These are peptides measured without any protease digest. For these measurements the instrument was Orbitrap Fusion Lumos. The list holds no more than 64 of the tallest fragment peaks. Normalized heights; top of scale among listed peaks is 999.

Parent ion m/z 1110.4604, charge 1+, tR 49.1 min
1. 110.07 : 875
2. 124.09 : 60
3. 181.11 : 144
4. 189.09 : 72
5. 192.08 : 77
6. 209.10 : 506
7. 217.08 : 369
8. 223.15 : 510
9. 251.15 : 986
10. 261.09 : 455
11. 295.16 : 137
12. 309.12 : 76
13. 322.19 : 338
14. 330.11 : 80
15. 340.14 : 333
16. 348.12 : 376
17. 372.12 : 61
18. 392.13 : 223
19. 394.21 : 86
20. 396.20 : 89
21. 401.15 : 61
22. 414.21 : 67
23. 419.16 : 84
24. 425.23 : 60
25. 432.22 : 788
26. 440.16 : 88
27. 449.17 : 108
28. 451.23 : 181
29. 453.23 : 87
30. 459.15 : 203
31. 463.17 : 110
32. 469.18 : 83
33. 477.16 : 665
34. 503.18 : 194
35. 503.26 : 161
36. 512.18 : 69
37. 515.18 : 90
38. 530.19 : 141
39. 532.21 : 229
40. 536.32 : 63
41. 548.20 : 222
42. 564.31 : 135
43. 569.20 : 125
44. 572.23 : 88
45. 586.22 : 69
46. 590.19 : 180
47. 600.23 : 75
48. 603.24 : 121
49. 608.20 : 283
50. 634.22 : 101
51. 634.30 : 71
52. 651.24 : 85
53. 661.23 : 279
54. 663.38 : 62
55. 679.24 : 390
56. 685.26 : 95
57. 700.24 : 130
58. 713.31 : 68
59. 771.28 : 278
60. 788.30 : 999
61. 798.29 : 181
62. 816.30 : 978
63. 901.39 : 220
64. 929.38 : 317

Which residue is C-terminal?
Tyrosine, i.e. Y.

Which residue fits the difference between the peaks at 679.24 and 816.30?
Peak-to-peak difference 137.06; matches histidine (H), residue mass 137.06.

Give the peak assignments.
- 110.07: imm H
- 181.11: internal-AH-CO
- 189.09: a(2)+
- 209.10: internal-AH
- 217.08: b(2)+
- 223.15: internal-HL-CO
- 251.15: internal-HL
- 261.09: internal-EM
- 295.16: y(2)+
- 322.19: internal-AHL
- 340.14: internal-MAH
- 348.12: b(3)+
- 392.13: internal-MEM
- 414.21: y(3)-H2O+
- 432.22: y(3)+
- 449.17: a(4)+
- 453.23: internal-MAHL
- 459.15: b(4)-H2O+
- 463.17: internal-MEMA
- 469.18: internal-EMAH
- 477.16: b(4)+
- 503.26: y(4)+
- 590.19: b(5)-H2O+
- 608.20: b(5)+
- 634.30: y(5)+
- 651.24: a(6)+
- 661.23: b(6)-H2O+
- 679.24: b(6)+
- 788.30: a(7)+
- 798.29: b(7)-H2O+
- 816.30: b(7)+
- 901.39: a(8)+
- 929.38: b(8)+

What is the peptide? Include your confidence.
SEMEMAHLY (0.99)

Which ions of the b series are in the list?
b2, b3, b4, b5, b6, b7 and b8.

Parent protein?
Mitochondrial import receptor subunit TOM70 (TOMM70, O94826), residues 577 to 585.

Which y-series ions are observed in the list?
y2, y3, y4 and y5.